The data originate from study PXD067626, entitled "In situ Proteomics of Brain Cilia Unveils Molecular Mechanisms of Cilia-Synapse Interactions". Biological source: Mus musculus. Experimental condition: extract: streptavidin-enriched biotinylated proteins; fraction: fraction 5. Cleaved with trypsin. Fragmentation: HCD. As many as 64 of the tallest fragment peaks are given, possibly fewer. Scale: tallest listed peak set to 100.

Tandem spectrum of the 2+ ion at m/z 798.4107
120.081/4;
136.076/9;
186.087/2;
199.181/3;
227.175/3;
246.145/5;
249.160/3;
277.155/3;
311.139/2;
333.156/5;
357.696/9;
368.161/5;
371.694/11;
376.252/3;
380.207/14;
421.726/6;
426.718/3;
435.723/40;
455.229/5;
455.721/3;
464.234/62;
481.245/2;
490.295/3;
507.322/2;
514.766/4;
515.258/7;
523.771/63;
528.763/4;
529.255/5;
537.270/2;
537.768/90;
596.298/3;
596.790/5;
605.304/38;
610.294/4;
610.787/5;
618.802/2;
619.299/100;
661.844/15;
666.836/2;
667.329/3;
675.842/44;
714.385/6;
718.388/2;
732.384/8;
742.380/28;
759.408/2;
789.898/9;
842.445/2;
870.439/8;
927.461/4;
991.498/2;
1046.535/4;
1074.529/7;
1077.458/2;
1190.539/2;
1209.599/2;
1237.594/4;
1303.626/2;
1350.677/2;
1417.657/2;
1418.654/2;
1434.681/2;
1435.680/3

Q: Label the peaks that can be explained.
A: 120.08 immonium F, 136.08 immonium Y, 186.09 int(QG), 199.18 int(LL-CO), 227.18 int(LL), 246.15 y2, 249.16 int(YL-CO), 277.16 int(YL), 311.14 int(FY), 333.16 int(QGF), 368.16 int(GFY), 376.25 b1, 426.72 b5-H2O++, 435.72 b5++, 455.23 b6-H2O++, 455.72 b6-NH3++, 464.23 b6++, 481.25 int(GFYL), 490.30 b2, 528.76 b7-H2O++, 529.26 b7-NH3++, 537.77 b7++, 610.29 b8-H2O++, 610.79 y10++, 619.30 b8++, 666.84 b9-H2O++, 667.33 b9-NH3++, 675.84 b9++, 714.39 a4, 732.38 b10++, 742.38 b4, 789.90 prec-NH3++, 842.45 a5, 870.44 b5, 927.46 b6, 991.50 y8, 1046.54 a7, 1074.53 b7, 1209.60 a8, 1237.59 b8, 1350.68 b9

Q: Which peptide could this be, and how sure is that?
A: (tmtpro)-ANDHQGFYLLN, probability 99%

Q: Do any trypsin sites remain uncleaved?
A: Count: 0.

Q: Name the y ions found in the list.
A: y2, y8 and y10.

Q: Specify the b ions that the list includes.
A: b1, b2, b4, b5, b6, b7, b8, b9 and b10.